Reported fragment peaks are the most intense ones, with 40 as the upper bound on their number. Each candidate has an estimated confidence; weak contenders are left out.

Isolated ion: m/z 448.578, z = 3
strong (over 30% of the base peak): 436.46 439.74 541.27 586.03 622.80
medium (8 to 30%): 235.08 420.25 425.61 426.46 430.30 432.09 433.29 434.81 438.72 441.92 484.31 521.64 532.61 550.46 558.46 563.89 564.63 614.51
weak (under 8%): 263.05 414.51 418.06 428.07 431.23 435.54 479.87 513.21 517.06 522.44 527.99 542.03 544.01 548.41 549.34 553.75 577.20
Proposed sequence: VYNVTYTVKEK
Confidence: 95%
Mods: none | Molecular formula: C62H98N14O19 | Matched intensity: 32% | Protein match: Filamin-C (Flnc, Q8VHX6) | Protein positions: 2692-2702 | Neutral mass: 1342.712 Da
Annotated peaks: y7++ 434.81, y8++ 484.31, y9++ 541.27, y10++ 622.80, b2 263.05, b5 577.20, a2 235.08

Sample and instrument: The sample was sourced from Mus musculus. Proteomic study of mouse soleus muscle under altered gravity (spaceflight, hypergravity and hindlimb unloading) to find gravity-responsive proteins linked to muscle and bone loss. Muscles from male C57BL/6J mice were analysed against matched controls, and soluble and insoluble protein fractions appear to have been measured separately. Conditions of this sample: strain: C57BL/6J; material: soleus muscle; treatment: hindlimb unloading. Digest: trypsin. The instrument used was LTQ Orbitrap Elite. Low-resolution MS/MS; allow 0.5 m/z on fragment masses.